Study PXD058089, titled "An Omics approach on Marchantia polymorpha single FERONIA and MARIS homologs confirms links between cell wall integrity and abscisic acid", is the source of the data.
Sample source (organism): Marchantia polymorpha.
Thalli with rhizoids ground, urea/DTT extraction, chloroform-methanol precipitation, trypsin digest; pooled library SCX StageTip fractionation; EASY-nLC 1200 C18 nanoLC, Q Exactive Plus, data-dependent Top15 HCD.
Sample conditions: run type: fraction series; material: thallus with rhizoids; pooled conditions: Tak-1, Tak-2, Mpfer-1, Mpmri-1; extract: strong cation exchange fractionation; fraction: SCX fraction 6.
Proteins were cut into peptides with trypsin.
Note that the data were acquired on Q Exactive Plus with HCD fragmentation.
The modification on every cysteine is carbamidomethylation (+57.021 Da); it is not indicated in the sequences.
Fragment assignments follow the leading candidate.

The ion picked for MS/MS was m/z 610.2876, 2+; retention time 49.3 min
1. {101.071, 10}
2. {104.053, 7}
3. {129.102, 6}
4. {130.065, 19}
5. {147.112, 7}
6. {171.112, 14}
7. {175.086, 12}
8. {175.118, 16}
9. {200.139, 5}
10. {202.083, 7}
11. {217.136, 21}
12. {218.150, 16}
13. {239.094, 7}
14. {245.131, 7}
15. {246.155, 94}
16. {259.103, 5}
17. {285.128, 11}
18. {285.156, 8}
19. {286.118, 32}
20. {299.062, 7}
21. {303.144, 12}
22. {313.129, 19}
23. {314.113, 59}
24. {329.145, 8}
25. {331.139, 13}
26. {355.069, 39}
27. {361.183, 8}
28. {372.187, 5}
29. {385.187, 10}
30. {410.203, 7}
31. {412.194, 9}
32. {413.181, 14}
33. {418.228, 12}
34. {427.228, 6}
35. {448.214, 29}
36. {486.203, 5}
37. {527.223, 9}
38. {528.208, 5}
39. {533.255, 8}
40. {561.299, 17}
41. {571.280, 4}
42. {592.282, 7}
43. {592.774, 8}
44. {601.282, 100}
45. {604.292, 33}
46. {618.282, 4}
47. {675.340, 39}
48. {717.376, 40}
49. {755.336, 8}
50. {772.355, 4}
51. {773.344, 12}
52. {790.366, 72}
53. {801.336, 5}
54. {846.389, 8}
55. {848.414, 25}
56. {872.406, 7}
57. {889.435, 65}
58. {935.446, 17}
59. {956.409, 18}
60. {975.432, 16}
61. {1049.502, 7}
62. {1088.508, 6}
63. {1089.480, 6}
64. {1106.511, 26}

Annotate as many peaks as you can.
[(175.12, "y(1) +R"), (361.18, "y(3) +EG"), (618.28, "y(5) +QE"), (846.39, "y(7) +DL"), (975.43, "y(8) +E"), (1088.51, "y(9) +L"), (245.13, "b(2) +ML"), (217.14, "a(2)"), (601.28, "parent-18^2"), (101.07, "imm(Q)"), (104.05, "imm(M)")]

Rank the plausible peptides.
MLEDLQEEGR (confidence 0.99)
Looks chimeric with: IGNSMIADAEAK (2+, m/z 610.30): y(1) 147.11, b(2) 171.11, y(2) 218.15, b(3) 285.16, b(4) 372.19, y(4) 418.23, y(5) 533.26, y(6) 604.29, y(7) 717.38, y(8) 848.41, y(9) 935.45, y(11) 1106.51